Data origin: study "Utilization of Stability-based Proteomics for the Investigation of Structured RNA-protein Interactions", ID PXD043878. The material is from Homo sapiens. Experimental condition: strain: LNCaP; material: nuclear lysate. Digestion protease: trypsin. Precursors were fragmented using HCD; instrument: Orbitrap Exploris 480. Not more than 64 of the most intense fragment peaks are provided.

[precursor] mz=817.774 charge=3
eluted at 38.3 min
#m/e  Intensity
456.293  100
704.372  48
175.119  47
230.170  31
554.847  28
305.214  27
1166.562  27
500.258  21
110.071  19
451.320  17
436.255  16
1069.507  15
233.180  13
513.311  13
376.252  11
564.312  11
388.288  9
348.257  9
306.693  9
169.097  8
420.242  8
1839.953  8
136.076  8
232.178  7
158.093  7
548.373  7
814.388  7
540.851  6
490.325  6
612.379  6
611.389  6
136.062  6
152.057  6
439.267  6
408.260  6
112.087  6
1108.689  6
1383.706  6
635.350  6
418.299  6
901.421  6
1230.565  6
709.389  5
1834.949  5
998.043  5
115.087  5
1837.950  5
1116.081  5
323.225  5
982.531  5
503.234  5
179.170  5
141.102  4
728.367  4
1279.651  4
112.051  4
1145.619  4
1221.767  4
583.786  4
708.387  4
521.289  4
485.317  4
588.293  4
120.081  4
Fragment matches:
m/z 175.119: y1
m/z 1230.565: y11
m/z 490.325: b3²⁺
m/z 1108.689: b4
m/z 554.847: b4²⁺
m/z 1221.767: b5
m/z 611.389: b5²⁺
m/z 158.093: y1-NH3
m/z 588.293: y5-CH4SO
m/z 814.388: y7-CH4SO
m/z 901.421: y8-CH4SO
m/z 1069.507: y10-CH4SO
m/z 1166.562: y11-CH4SO
m/z 1279.651: y12-CH4SO
m/z 112.087: imm R-NH3
m/z 305.214: whole tag
Likeliest peptide: (tmtpro)-K(tmtpro)LEEIPPASPEM(ox)AQMR (prob. 0.65); else (tmtpro)-K(tmtpro)LEEIPPASPEMAQM(ox)R (prob. 0.25)
These differ only in where the modification sits.
Neutral mass: 2450.300 Da